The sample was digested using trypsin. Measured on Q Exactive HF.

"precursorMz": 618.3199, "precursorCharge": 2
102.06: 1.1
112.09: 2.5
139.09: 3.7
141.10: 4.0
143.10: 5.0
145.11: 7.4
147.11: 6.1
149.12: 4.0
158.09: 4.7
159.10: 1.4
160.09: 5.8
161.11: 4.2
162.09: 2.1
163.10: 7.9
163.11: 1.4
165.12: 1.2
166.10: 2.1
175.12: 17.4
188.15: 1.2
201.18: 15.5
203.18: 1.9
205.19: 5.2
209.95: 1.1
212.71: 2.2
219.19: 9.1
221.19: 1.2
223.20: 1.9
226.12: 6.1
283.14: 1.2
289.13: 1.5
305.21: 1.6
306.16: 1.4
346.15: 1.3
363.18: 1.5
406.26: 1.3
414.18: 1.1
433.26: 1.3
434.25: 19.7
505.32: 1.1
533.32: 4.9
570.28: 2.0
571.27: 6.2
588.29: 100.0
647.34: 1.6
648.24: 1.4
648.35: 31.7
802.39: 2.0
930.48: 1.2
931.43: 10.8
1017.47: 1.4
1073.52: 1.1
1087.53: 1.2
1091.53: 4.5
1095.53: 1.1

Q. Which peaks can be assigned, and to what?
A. 175.12 = y1; 306.16 = y2; 363.18 = y3; 588.29 = y5; 802.39 = y7; 434.25 = b1; 533.32 = b2; 648.35 = b3; 930.48 = b6; 158.09 = y1-NH3; 289.13 = y2-NH3; 346.15 = y3-NH3; 571.27 = y5-NH3; 406.26 = a1; 505.32 = a2; 226.12 = PQ internal; 283.14 = PQG internal; 102.06 = immonium E; 112.09 = immonium R-NH3

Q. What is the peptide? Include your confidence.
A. (itraq8)-EVDPQGMR (confidence 99%)

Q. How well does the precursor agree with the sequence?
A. The deviation from the calculated m/z of 618.3214 is -2.4 ppm.

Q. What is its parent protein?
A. Dynamin-2 (A0A3Q1H055), residues 192 to 199; number of other genes with the same peptide: 7.

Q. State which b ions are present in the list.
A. b1, b2, b3 and b6.

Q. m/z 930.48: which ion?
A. Identity of m/z 930.48: b6 - the first 6 residues (EVDPQG), charge 1+.